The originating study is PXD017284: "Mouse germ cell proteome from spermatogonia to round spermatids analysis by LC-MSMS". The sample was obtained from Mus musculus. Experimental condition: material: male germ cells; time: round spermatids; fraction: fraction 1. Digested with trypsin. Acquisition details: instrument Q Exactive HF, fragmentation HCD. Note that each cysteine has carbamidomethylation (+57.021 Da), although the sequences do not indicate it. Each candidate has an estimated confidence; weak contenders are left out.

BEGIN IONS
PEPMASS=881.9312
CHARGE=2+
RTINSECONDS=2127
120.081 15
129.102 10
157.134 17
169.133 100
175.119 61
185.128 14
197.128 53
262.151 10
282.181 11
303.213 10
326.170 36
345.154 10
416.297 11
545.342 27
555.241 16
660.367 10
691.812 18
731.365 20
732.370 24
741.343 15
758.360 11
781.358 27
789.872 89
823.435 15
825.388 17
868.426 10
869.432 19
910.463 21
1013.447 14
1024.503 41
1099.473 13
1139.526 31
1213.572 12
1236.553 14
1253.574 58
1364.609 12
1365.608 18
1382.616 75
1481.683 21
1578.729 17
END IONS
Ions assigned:
157.134: a2
169.133: PV-CO internal
175.119: y1
185.128: b2
197.128: PV internal
282.181: b3
303.213: y2
326.170: PVE internal
416.297: y3
545.342: y4
555.241: PVEND internal
660.367: y5
691.812: y11++
741.343: y12++
781.358: y13-NH3++
789.872: y13++
823.435: y6
825.388: y14++
910.463: y7
1024.503: y8
1139.526: y9
1236.553: y10-NH3
1253.574: y10
1364.609: y11-H2O
1365.608: y11-H2O isotope
1382.616: y11
1481.683: y12
1578.729: y13
Ranked matches:
1. IAPVENDNSYDELKR (prob. 99%)
Error: -3.1 ppm; Source protein: Proteasome activator complex subunit 4 (Psme4, Q5SSW2); Position in protein: 1606-1620; Protein's organism: Mus musculus; Stretches of unproven order: none